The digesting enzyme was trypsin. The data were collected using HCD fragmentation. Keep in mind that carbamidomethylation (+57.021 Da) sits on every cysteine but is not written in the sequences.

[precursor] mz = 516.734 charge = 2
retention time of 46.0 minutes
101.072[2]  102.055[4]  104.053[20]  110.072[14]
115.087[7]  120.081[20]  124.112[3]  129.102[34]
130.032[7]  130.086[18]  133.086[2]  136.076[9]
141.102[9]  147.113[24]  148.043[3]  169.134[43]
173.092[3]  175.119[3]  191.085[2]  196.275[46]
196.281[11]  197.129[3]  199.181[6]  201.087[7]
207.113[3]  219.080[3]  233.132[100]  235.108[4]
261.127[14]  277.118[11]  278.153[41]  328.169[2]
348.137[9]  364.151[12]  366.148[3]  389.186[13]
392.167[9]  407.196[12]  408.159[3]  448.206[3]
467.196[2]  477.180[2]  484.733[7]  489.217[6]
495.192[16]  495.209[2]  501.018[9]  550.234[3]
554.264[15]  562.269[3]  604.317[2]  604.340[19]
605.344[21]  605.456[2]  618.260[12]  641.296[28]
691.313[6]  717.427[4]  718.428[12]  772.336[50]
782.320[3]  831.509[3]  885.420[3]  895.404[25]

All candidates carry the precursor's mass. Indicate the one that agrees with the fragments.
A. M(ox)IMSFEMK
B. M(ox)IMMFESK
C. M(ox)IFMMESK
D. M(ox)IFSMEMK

Answer: A

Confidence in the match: 0.99
Peak annotations: 102.06: imm E | 104.05: imm M | 120.08: imm F | 129.10: y1-H2O | 130.09: y1-NH3 | 147.11: y1 | 191.09: internal MS-CO | 197.13: b2-CH4SO | 207.11: internal SF-CO | 219.08: internal MS | 233.13: a2 | 235.11: internal SF | 261.13: b2 | 277.12: internal FE | 278.15: y2 | 328.17: b3-CH4SO | 348.14: internal MSF-H2O | 364.15: internal SFE | 366.15: internal MSF | 389.19: y3-H2O | 392.17: b3 | 407.20: y3 | 408.16: internal FEM | 484.73: p-CH4SO 2+ | 495.19: internal MSFE | 554.26: y4 | 562.27: b5-CH4SO | 641.30: y5 | 691.31: b6-CH4SO | 772.34: y6 | 885.42: y7